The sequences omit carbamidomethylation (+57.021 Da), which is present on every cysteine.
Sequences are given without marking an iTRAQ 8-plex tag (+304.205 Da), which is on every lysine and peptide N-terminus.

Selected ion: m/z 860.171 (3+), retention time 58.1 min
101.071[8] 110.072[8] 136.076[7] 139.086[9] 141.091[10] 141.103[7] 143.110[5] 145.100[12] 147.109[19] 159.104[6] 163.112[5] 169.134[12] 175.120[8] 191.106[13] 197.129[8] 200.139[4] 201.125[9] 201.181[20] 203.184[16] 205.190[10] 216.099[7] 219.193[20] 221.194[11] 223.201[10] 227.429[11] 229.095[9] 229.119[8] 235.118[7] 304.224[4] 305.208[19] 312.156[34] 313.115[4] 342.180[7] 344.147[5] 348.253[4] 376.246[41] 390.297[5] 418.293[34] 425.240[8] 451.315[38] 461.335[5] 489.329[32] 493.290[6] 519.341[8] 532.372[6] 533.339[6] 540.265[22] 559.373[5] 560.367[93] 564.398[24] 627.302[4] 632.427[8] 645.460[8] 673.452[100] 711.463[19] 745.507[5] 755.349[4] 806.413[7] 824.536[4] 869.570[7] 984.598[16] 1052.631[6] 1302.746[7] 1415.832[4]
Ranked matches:
* AIAIPVDLDSQVNNLFLK | 99%
PTMs: only the fixed ones
Monoisotopic mass: 2577.4991 Da
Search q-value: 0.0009
Taxon: Capra hircus
Measured neutral mass: 2577.491 Da
Identified fragments:
101.071[8][Q immonium] 110.072[8][none] 136.076[7][none] 139.086[9][none] 141.091[10][none] 141.103[7][none] 143.110[5][none] 145.100[12][none] 147.109[19][none] 159.104[6][none] 163.112[5][none] 169.134[12][internal PV-28] 175.120[8][none] 191.106[13][none] 197.129[8][internal PV] 200.139[4][none] 201.125[9][none] 201.181[20][none] 203.184[16][none] 205.190[10][none] 216.099[7][none] 219.193[20][none] 221.194[11][none] 223.201[10][none] 227.429[11][none] 229.095[9][none] 229.119[8][internal DL] 235.118[7][none] 304.224[4][none] 305.208[19][none] 312.156[34][internal PVD] 313.115[4][none] 342.180[7][none] 344.147[5][none] 348.253[4][a1] 376.246[41][b1] 390.297[5][none] 418.293[34][none] 425.240[8][none] 451.315[38][y1] 461.335[5][a2] 489.329[32][b2] 493.290[6][none] 519.341[8][none] 532.372[6][a3] 533.339[6][none] 540.265[22][internal PVDLD] 559.373[5][none] 560.367[93][b3] 564.398[24][y2] 627.302[4][none] 632.427[8][none] 645.460[8][a4] 673.452[100][b4] 711.463[19][y3] 745.507[5][none] 755.349[4][none] 806.413[7][none] 824.536[4][none] 869.570[7][b6] 984.598[16][b7] 1052.631[6][y6] 1302.746[7][none] 1415.832[4][none]

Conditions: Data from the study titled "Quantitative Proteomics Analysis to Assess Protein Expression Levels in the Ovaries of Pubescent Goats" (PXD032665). The sample comes from Capra hircus. Sample conditions: strain: Anhui white goat; material: ovary; itraq mix: prepubertal and pubertal ovaries. The protease here was trypsin. The instrument used was Q Exactive HF.